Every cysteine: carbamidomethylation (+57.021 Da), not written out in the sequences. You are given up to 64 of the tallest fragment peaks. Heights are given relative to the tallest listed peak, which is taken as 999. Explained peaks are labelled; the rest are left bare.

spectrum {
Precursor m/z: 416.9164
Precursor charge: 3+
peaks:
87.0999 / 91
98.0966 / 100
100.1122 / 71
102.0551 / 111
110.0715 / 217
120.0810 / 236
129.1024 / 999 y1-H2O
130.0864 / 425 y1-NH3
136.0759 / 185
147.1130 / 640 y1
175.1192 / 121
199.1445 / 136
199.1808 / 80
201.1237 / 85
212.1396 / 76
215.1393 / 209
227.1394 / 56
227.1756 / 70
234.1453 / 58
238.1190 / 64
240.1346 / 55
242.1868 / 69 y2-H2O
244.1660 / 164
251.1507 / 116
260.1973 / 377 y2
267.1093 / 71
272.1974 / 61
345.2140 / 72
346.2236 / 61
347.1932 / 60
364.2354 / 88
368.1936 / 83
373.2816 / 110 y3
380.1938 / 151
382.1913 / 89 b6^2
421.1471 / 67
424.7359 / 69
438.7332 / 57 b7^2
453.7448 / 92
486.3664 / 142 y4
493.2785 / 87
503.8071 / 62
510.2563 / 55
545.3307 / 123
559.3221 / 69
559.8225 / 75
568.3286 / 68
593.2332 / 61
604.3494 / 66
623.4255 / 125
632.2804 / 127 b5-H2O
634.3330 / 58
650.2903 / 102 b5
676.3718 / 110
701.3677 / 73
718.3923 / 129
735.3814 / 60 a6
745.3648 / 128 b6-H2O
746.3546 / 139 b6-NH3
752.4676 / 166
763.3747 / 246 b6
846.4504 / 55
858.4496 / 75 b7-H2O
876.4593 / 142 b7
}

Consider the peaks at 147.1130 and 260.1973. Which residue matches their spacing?
A difference of 113.0843 is observed; it matches leucine or isoleucine (L/I), residue mass 113.0841.

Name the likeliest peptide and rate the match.
* [+42.0106]-QKAS[+79.9663]ILLILK - confident

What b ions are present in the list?
b5, b6 and b7.

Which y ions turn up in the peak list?
y1, y2, y3 and y4.

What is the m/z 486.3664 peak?
m/z 486.3664 is assigned as y4, that is, the last 4 residues (LILK), charge 1+.